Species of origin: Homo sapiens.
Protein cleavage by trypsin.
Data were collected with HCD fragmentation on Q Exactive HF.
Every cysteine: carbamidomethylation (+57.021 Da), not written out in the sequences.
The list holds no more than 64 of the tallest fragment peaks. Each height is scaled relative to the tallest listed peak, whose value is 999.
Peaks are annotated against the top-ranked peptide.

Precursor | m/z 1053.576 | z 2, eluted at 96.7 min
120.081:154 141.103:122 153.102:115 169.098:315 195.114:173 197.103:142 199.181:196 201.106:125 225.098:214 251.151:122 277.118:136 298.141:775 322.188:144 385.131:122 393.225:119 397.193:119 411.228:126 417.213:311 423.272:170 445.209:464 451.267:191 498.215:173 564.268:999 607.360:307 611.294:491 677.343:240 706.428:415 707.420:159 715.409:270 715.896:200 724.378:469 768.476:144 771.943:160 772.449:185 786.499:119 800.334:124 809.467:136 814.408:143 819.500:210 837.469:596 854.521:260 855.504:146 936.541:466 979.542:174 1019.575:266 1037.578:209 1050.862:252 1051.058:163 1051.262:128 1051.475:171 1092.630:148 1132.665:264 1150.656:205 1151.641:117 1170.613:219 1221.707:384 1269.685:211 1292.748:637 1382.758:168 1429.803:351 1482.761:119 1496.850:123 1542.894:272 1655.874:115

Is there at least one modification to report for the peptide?
No modification to report.

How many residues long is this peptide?
Residue count: 19.

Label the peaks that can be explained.
564.268 (y5); 677.343 (y6 +L); 814.408 (y7 +H); 1170.613 (y11); 1269.685 (y12 +V); 1382.758 (y13 +L); 1655.874 (y15 +CL); 451.267 (b4); 611.294 (b5 +C); 724.378 (b6 +L); 837.469 (b7 +L); 936.541 (b8 +V); 1037.578 (b9 +T); 1150.656 (b10 +L); 1221.707 (b11 +A); 1292.748 (b12 +A); 1429.803 (b13 +H); 715.409 (b13^2); 1542.894 (b14 +L); 771.943 (b14^2); 1019.575 (b9-18); 1132.665 (b10-18); 199.181 (a2); 423.272 (a4); 809.467 (a7); 141.103 (internal PA-28); 169.098 (internal PA); 197.103 (internal SH-28); 225.098 (internal SH); 251.151 (internal HL); 277.118 (internal EF); 298.141 (internal PAE); 322.188 (internal AHL); 385.131 (internal SHC); 393.225 (internal LAAH); 445.209 (internal PAEF); 498.215 (internal LSHC); 120.081 (imm(F)); 772.449 (b14^2 isotope)

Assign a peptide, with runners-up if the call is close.
LLSHCLLVTLAAHLPAEFT
Conf.: secure, 99%
Lower-ranked matches: -

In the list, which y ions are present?
y5, y6, y7, y11, y12, y13 and y15.